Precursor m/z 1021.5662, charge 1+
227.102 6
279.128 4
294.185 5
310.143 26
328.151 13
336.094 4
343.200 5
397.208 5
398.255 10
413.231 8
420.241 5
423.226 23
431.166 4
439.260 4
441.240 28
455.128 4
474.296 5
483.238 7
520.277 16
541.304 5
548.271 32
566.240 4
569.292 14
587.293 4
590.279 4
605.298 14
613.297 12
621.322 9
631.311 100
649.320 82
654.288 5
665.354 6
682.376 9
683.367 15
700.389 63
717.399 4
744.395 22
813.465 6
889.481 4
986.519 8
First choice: [-17.0265]-QPLPETLQL
Confidence: 99%
Mods: cyclisation to pyroglutamate on the N-terminus; Elemental formula: C47H76N10O15; Error: +9.6 ppm; Share of listed intensity explained: 75%; Cleavages seen: 4 of 8; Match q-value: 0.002; Neutral mass: 1020.559 Da
Ions assigned:
- 227.10: internal PE
- 294.19: a3
- 310.14: internal PET-H2O
- 328.15: internal PET
- 343.20: internal TLQ
- 441.24: internal LPET
- 474.30: y4
- 520.28: a5
- 548.27: b5
- 569.29: internal PETLQ
- 621.32: a6
- 631.31: b6-H2O
- 649.32: b6
- 682.38: y6-H2O
- 683.37: y6-NH3
- 700.39: y6
- 744.40: b7-H2O
- 813.47: y7

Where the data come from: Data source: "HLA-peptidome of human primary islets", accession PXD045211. The sample is from Homo sapiens. Peptides analyzed as is, no protease digest. Instrument for these spectra: timsTOF SCP.